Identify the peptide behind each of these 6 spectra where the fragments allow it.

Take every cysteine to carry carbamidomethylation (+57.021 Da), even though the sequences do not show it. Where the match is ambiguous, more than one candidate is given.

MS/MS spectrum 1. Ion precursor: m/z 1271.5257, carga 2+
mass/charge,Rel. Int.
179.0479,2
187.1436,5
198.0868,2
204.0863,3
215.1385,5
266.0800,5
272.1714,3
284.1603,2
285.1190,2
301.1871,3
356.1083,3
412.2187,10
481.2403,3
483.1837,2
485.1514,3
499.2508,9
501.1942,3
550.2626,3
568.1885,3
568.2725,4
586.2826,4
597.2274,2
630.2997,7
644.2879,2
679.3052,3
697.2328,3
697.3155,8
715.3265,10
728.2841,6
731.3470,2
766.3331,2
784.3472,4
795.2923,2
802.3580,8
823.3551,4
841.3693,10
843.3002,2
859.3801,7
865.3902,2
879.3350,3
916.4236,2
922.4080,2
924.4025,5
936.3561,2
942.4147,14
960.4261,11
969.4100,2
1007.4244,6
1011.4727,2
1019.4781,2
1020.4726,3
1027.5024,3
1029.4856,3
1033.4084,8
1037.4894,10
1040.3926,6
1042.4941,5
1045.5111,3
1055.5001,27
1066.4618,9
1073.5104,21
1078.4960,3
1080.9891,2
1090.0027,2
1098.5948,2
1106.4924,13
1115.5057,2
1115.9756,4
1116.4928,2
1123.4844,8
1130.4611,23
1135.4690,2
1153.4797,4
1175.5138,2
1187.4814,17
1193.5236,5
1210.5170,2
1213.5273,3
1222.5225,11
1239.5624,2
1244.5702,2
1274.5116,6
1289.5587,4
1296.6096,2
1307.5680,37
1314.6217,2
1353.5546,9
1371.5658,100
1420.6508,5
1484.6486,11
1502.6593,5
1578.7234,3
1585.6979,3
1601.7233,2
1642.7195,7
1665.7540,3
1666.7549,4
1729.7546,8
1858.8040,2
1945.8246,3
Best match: TLS(+79.97)QSSESGTLPSGPPGHTM(+15.99)EVSC
Confidence: 75%
Other contenders: TLSQS(+79.97)SESGTLPSGPPGHTM(+15.99)EVSC, probability 20%
Assigned peaks under the best match: {"179.0479": "y1", "187.1436": "a2", "215.1385": "b2", "266.0800": "y2", "284.1603": "b3-H3PO4", "412.2187": "b4-H3PO4", "499.2508": "b5-H3PO4", "586.2826": "b6-H3PO4", "597.2274": "b5", "715.3265": "b7-H3PO4", "784.3472": "y15-H2O++", "795.2923": "b7-H2O", "802.3580": "b8-H3PO4", "859.3801": "b9-H3PO4", "879.3350": "y7", "936.3561": "y8", "942.4147": "b19-H2O++", "960.4261": "b10-H3PO4", "969.4100": "y9-CH4SO", "1033.4084": "y9", "1040.3926": "b10-H2O", "1066.4618": "y10-CH4SO", "1073.5104": "b11-H3PO4", "1090.0027": "b22-H3PO4++", "1123.4844": "y11-CH4SO", "1130.4611": "y10", "1153.4797": "b11-H2O", "1187.4814": "y11", "1210.5170": "y12-CH4SO", "1274.5116": "y12", "1307.5680": "y13-CH4SO", "1314.6217": "b14-H3PO4", "1353.5546": "y13-H2O", "1371.5658": "y13", "1420.6508": "y14-CH4SO", "1484.6486": "y14", "1578.7234": "y16-CH4SO", "1585.6979": "y15", "1642.7195": "y16", "1665.7540": "y17-CH4SO", "1666.7549": "y17-CH4SO isotope", "1729.7546": "y17", "1858.8040": "y18", "1945.8246": "y19"}

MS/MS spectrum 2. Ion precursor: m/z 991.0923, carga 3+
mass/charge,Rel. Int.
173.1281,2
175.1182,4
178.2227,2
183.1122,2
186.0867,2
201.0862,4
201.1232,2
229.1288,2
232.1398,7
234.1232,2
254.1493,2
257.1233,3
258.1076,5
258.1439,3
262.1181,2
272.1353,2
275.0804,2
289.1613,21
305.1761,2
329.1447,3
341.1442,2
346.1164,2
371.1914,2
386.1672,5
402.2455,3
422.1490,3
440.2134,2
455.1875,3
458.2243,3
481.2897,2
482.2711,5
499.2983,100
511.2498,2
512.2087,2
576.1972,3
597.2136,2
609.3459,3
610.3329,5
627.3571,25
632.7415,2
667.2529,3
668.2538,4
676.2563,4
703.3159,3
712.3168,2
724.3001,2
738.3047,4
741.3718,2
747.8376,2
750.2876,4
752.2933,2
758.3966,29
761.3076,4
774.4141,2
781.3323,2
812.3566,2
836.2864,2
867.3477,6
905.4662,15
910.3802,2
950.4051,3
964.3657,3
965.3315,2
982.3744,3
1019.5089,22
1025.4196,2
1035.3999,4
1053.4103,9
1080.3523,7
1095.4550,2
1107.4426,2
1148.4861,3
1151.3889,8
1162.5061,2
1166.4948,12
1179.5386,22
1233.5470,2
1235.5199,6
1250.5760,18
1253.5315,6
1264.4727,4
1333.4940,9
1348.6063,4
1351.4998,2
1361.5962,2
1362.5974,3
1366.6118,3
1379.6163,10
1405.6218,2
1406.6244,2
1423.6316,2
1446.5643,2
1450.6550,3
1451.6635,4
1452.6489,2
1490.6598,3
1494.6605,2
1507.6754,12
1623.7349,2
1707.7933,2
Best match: AGGAES(+79.97)GPEEDALSLGAEACNFMQPLGGR
Confidence: 99%
Precursor mass error: +0.9 ppm
Matched intensity: 83%
Assigned peaks: {"173.1281": "int. LS-CO", "175.1182": "y1", "183.1122": "int. LS-H2O", "186.0867": "b3", "201.0862": "int. AE", "201.1232": "int. LS", "229.1288": "a4", "232.1398": "y2", "234.1232": "int. NF-CO", "257.1233": "b4", "258.1076": "int. GAE", "258.1439": "int. SLG", "262.1181": "int. NF", "272.1353": "y3-NH3", "275.0804": "int. CN", "289.1613": "y3", "329.1447": "int. GAEA", "346.1164": "int. ACN", "371.1914": "y7-NH3++", "386.1672": "b5", "402.2455": "y4", "422.1490": "int. CNF", "455.1875": "b6-H3PO4", "482.2711": "y5-NH3", "499.2983": "y5", "512.2087": "b7-H3PO4", "610.3329": "y6-NH3", "627.3571": "y6", "738.3047": "b9-H3PO4", "741.3718": "y7-NH3", "758.3966": "y7", "836.2864": "b9", "867.3477": "b10-H3PO4", "905.4662": "y8", "965.3315": "b10", "982.3744": "b11-H3PO4", "1019.5089": "y9", "1053.4103": "b12-H3PO4", "1080.3523": "b11", "1151.3889": "b12", "1162.5061": "y10-NH3", "1166.4948": "b13-H3PO4", "1179.5386": "y10", "1233.5470": "y11-NH3", "1250.5760": "y11", "1253.5315": "b14-H3PO4", "1264.4727": "b13", "1333.4940": "b14-H2O", "1351.4998": "b14", "1361.5962": "y12-H2O", "1362.5974": "y12-NH3", "1366.6118": "b15-H3PO4", "1379.6163": "y12", "1423.6316": "b16-H3PO4", "1446.5643": "b15-H2O", "1450.6550": "y13", "1451.6635": "y13 isotope", "1452.6489": "y13 2nd isotope", "1490.6598": "y14-NH3", "1494.6605": "b17-H3PO4", "1507.6754": "y14", "1707.7933": "y16"}

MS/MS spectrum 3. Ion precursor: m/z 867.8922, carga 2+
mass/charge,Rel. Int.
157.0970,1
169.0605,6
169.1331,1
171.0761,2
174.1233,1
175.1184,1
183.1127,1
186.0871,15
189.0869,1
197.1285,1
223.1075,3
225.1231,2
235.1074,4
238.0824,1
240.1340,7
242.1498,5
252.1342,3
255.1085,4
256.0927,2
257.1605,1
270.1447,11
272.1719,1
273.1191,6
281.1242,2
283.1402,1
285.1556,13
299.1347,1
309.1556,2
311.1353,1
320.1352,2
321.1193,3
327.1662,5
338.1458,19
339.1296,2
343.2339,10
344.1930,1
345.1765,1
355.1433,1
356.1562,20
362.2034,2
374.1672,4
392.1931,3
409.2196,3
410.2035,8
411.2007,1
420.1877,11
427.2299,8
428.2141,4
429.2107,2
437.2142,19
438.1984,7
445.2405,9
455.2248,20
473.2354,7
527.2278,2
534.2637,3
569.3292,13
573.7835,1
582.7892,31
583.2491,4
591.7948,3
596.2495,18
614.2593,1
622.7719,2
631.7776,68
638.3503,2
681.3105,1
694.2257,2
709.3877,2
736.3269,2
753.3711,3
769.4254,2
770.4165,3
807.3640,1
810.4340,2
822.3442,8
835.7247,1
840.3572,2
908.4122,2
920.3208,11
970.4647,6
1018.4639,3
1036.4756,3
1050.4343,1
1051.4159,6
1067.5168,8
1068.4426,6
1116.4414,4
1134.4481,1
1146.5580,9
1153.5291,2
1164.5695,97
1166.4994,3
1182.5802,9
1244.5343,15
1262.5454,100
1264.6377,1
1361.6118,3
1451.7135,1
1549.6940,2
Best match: GQSTVPPCTAS(+79.97)PEPVK
Confidence: 99%
Precursor mass error: +0.2 ppm
Matched intensity: 66%
Assigned peaks: {"169.0605": "b2-NH3", "169.1331": "int. VP-CO", "171.0761": "int. ST-H2O", "186.0871": "b2", "189.0869": "int. ST", "197.1285": "int. VP", "255.1085": "b3-H2O", "256.0927": "b3-NH3", "273.1191": "b3", "343.2339": "y3", "355.1433": "int. PPC", "356.1562": "b4-H2O", "374.1672": "b4", "445.2405": "a5", "455.2248": "b5-H2O", "473.2354": "b5", "527.2278": "int. PPCTA", "534.2637": "y10-H3PO4++", "569.3292": "y5", "582.7892": "y11-H3PO4++", "583.2491": "y10++", "622.7719": "y11-H2O++", "631.7776": "y11++", "638.3503": "y6-H3PO4", "681.3105": "y12++", "694.2257": "int. PPCTAS(+79.97)", "709.3877": "y7-H3PO4", "736.3269": "y6", "807.3640": "y7", "810.4340": "y8-H3PO4", "908.4122": "y8", "970.4647": "y9-H3PO4", "1050.4343": "y9-H2O", "1051.4159": "y9-NH3", "1067.5168": "y10-H3PO4", "1068.4426": "y9", "1164.5695": "y11-H3PO4", "1244.5343": "y11-H2O", "1262.5454": "y11", "1361.6118": "y12", "1451.7135": "y14-H3PO4", "1549.6940": "y14"}

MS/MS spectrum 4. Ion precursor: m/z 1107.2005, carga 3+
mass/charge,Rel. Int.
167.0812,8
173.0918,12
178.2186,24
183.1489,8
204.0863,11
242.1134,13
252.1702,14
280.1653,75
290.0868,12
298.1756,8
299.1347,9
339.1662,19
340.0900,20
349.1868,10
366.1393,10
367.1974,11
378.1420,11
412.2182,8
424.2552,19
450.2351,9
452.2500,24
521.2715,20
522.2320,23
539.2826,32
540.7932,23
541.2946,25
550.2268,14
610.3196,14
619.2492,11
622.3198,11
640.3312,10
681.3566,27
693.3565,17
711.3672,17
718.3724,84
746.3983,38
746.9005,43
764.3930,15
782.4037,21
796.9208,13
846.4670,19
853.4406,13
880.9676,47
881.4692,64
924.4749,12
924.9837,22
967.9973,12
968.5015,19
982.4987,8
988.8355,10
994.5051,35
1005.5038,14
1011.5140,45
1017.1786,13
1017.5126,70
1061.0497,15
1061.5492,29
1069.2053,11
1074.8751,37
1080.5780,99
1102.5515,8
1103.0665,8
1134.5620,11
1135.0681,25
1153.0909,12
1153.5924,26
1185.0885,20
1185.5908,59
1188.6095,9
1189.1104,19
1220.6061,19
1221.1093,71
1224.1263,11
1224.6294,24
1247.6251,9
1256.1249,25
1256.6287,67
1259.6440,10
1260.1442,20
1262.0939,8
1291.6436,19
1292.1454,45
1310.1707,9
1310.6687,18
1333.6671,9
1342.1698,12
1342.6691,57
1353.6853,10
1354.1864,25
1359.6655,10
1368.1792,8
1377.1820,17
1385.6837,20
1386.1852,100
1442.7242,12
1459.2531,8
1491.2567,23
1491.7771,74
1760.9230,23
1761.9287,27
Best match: TAS(+79.97)PLSTAAATM(+15.99)VSSSPATPSNIPHKPSQSTAK
Confidence: 90%
Other contenders: T(+79.97)ASPLSTAAATM(+15.99)VSSSPATPSNIPHKPSQSTAK, probability 5%
Precursor mass error: -0.2 ppm
Matched intensity: 67%
Assigned peaks under the best match: {"173.0918": "b2", "242.1134": "b3-H3PO4", "280.1653": "int. PLS-H2O", "298.1756": "int. PLS", "299.1347": "int. PSN", "339.1662": "b4-H3PO4", "340.0900": "b3", "367.1974": "int. PATP", "378.1420": "int. S(+79.97)PL", "412.2182": "int. PSNI", "452.2500": "b5-H3PO4", "522.2320": "a5", "539.2826": "b6-H3PO4", "540.7932": "y10++", "541.2946": "int. PLSTAA", "550.2268": "b5", "619.2492": "b6-H2O", "640.3312": "b7-H3PO4", "711.3672": "b8-H3PO4", "718.3724": "y7", "746.3983": "y14++", "746.9005": "y14++ isotope", "782.4037": "b9-H3PO4", "796.9208": "y15++", "846.4670": "y8", "853.4406": "b10-H3PO4", "880.9676": "y17++", "881.4692": "y17++ isotope", "924.4749": "y18++", "924.9837": "y18++ isotope", "967.9973": "y19++", "968.5015": "y19++ isotope", "1011.5140": "y20++", "1061.0497": "y21++", "1061.5492": "y21++ isotope", "1080.5780": "y10", "1102.5515": "y22-CH4SO++", "1103.0665": "y22-CH4SO++ isotope", "1134.5620": "y22++", "1135.0681": "y22++ isotope", "1153.0909": "y23-CH4SO++", "1153.5924": "y23-CH4SO++ isotope", "1185.0885": "y23++", "1188.6095": "y24-CH4SO++", "1189.1104": "y24-CH4SO++ isotope", "1220.6061": "y24++", "1224.1263": "y25-CH4SO++", "1224.6294": "y25-CH4SO++ isotope", "1256.1249": "y25++", "1256.6287": "y25++ isotope", "1259.6440": "y26-CH4SO++", "1260.1442": "y26-CH4SO++ isotope", "1291.6436": "y26++", "1292.1454": "y26++ isotope", "1310.1707": "y27-CH4SO++", "1310.6687": "y27-CH4SO++ isotope", "1333.6671": "y27-NH3++", "1342.1698": "y27++", "1353.6853": "y28-CH4SO++", "1354.1864": "y28-CH4SO++ isotope", "1377.1820": "y28-NH3++", "1385.6837": "y28++", "1491.7771": "y14", "1760.9230": "y17", "1761.9287": "y17 isotope"}

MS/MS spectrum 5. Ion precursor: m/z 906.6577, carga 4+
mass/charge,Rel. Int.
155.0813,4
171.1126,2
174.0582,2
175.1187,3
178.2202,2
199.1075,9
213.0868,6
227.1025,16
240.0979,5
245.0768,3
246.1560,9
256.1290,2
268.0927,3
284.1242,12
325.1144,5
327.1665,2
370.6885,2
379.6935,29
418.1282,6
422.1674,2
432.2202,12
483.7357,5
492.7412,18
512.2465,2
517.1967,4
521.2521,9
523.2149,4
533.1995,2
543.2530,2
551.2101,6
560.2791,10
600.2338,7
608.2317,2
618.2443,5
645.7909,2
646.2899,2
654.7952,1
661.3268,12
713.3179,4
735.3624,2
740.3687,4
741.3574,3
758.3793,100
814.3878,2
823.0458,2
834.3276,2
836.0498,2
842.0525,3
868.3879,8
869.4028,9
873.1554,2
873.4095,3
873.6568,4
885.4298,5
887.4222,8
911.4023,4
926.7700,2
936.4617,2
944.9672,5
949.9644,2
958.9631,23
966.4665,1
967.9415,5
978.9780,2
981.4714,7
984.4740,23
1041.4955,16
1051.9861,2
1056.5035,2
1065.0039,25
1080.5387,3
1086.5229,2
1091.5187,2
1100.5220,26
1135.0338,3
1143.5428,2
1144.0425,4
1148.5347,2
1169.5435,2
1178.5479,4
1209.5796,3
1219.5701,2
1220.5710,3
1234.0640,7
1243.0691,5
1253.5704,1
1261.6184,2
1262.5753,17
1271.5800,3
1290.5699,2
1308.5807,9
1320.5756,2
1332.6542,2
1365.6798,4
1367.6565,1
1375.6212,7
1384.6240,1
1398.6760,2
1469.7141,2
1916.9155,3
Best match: (+42.01)-MEDVTLHIVERPYSGFPDAS(+79.97)SEGPEPTQGEAR
Confidence: 55%
Other contenders: (+42.01)-MEDVTLHIVERPYSGFPDASS(+79.97)EGPEPTQGEAR, probability 45%
Assigned peaks under the best match: {"155.0813": "int. GP", "171.1126": "int. PT-CO", "174.0582": "b1", "175.1187": "y1", "199.1075": "int. PT", "213.0868": "int. PD", "227.1025": "int. PE", "245.0768": "int. ED", "246.1560": "y2", "284.1242": "int. PDA", "327.1665": "int. PTQ", "370.6885": "y7-H2O++", "379.6935": "y7++", "418.1282": "b3", "432.2202": "y4", "483.7357": "y9-H2O++", "492.7412": "y9++", "512.2465": "y10-H2O++", "517.1967": "b4", "521.2521": "y10++", "543.2530": "y5-NH3", "560.2791": "y5", "600.2338": "b5-H2O", "618.2443": "b5", "661.3268": "y6", "713.3179": "b6-H2O", "740.3687": "y7-H2O", "741.3574": "y7-NH3", "758.3793": "y7", "868.3879": "b7", "869.4028": "b7 isotope", "885.4298": "b15++", "887.4222": "y8", "949.9644": "b16-H2O++", "958.9631": "b16++", "966.4665": "y9-H2O", "981.4714": "b8", "984.4740": "y9", "1041.4955": "y10", "1065.0039": "b18++", "1080.5387": "b9", "1091.5187": "b19-H2O++", "1100.5220": "b19++", "1135.0338": "b20-H3PO4++", "1178.5479": "b21-H3PO4++", "1209.5796": "b10", "1243.0691": "b22-H3PO4++", "1271.5800": "b23-H3PO4++", "1320.5756": "b23++", "1365.6798": "b11", "1384.6240": "b25-H3PO4++", "1916.9155": "b16"}

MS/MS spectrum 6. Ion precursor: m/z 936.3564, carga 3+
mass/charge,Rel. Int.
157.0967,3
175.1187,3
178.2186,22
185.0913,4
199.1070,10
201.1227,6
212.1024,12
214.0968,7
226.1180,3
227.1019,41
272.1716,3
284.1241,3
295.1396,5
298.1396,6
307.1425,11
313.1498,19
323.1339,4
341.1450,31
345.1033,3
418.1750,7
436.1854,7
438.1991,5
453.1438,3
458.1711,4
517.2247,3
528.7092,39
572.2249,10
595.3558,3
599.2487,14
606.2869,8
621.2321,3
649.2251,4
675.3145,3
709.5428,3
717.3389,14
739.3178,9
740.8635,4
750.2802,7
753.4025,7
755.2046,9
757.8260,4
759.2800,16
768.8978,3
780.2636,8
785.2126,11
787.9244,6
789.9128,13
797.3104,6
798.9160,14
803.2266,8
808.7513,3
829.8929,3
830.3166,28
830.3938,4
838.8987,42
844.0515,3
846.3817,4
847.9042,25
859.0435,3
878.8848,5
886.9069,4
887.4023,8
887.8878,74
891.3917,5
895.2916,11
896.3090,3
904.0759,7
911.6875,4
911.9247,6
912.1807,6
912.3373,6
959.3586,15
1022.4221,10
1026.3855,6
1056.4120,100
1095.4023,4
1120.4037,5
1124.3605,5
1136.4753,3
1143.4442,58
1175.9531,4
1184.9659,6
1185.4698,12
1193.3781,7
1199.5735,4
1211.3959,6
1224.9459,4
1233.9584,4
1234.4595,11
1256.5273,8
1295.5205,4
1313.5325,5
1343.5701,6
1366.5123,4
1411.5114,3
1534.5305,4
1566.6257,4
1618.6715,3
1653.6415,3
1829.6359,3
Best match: GGPEPPASS(+79.97)EMDDNSLSPEACYECK
Confidence: 55%
Other contenders: GGPEPPAS(+79.97)SEMDDNSLSPEACYECK, probability 40%
Assigned peaks under the best match: {"157.0967": "int. SP-CO", "185.0913": "int. SP", "199.1070": "int. PE-CO", "201.1227": "int. SL", "212.1024": "b3", "227.1019": "int. PE", "284.1241": "int. GPE", "298.1396": "int. PEA", "307.1425": "y2", "313.1498": "a4", "323.1339": "b4-H2O", "341.1450": "b4", "345.1033": "int. DDN", "418.1750": "y3-H2O", "436.1854": "y3", "438.1991": "b5", "453.1438": "int. CYE", "458.1711": "int. PEAC", "528.7092": "y8++", "572.2249": "y9++", "599.2487": "y4", "606.2869": "b7", "621.2321": "int. PEACY", "649.2251": "int. PPASS(+79.97)E", "675.3145": "b8-H2O", "750.2802": "int. PEACYE", "759.2800": "y5", "830.3166": "y6", "891.3917": "b10-H3PO4", "959.3586": "y7", "1022.4221": "b11-H3PO4", "1056.4120": "y8", "1120.4037": "b11", "1143.4442": "y9", "1184.9659": "y21-H3PO4++", "1185.4698": "y21-H3PO4++ isotope", "1224.9459": "y21-H2O++", "1233.9584": "y21++", "1256.5273": "y10", "1343.5701": "y11", "1366.5123": "b14-H3PO4", "1566.6257": "b16-H3PO4"}

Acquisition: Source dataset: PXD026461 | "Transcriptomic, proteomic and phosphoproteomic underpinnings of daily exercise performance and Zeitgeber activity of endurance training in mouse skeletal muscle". Sample origin: Mus musculus.